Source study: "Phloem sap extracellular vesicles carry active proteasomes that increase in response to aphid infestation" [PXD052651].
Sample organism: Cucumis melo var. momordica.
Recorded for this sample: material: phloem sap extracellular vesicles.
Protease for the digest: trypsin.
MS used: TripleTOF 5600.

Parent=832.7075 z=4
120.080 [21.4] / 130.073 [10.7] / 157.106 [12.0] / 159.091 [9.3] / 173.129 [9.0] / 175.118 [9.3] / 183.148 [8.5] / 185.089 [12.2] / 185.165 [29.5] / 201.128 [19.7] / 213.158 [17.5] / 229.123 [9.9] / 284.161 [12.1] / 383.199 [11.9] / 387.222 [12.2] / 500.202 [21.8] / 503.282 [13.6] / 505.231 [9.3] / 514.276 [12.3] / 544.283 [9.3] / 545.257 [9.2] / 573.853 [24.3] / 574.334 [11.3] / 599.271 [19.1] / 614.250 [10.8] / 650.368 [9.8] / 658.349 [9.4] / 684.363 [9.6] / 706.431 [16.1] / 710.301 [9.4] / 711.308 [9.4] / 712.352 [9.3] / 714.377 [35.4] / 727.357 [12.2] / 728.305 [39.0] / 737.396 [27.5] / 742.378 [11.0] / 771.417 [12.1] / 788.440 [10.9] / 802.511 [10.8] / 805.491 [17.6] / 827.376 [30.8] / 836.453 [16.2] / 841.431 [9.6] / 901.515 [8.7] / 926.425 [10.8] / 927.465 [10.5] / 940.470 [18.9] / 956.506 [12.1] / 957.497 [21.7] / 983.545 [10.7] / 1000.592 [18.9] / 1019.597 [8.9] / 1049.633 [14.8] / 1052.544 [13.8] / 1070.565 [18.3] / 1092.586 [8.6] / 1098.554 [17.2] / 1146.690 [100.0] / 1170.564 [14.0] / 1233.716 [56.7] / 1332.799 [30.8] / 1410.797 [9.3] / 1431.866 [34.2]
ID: IVSTLNEAEIPSEDAVEVVVSPPFVFLSLVK
Estimated confidence: very likely
Other possibilities: -
Modifications: none | Chemical formula: C154H247N33O48 | Precursor error: +3.2 ppm | Share of listed intensity explained: 40% | Bond coverage: 8 of 30 | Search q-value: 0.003 | Observed mass: 3326.801 Da | Residues whose order the peaks leave open: I1-V2, S3-E9, P11-V18, P23-K31
Annotation: 120.080 (F immonium), 185.165 (a2), 213.158 (b2), 284.161 (int. VSP), 500.202 (int. PSEDA), 573.853 (y10^2), 940.470 (b9-NH3), 957.497 (b9), 1049.633 (y9), 1052.544 (b10-H2O), 1070.565 (b10), 1146.690 (y10), 1233.716 (y11), 1332.799 (y12), 1431.866 (y13)